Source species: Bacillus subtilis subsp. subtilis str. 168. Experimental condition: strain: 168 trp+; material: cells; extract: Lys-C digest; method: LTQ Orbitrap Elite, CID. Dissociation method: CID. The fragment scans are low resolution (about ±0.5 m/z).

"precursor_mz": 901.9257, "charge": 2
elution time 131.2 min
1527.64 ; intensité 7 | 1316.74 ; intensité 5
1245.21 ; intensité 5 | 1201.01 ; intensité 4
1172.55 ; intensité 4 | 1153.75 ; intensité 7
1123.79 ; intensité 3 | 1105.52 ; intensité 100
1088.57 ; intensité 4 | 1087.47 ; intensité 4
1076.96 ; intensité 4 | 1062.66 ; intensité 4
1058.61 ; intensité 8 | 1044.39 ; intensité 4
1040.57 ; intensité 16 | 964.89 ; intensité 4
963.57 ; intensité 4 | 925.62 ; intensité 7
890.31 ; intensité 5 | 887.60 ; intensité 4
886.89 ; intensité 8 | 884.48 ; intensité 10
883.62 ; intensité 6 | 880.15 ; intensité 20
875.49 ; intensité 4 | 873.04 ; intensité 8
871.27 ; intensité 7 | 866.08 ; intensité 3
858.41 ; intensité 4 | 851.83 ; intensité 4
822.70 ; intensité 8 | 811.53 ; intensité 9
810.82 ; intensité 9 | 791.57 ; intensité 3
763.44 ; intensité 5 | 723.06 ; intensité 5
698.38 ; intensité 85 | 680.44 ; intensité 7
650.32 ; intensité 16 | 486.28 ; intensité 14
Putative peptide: [+43.0058]-DAEQYLDNIPDPIEK, good, 90%
PTMs: carbamylation on the N-terminus; Chemical formula: C78H119N19O30; Explained intensity: 68%; Bonds covered: 10 of 14; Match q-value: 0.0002; Protein's organism: Bacillus subtilis
What each peak is:
- 486.28: y4
- 698.38: y6
- 811.53: y7
- 925.62: y8
- 1040.57: y9
- 1153.75: y10
- 1316.74: y11
- 723.06: y12^2
- 822.70: y14^2
- 650.32: b5
- 763.44: b6
- 1105.52: b9
- 1527.64: b13
- 680.44: y6-H2O
- 1087.47: b9-H2O
- 1088.57: b9-NH3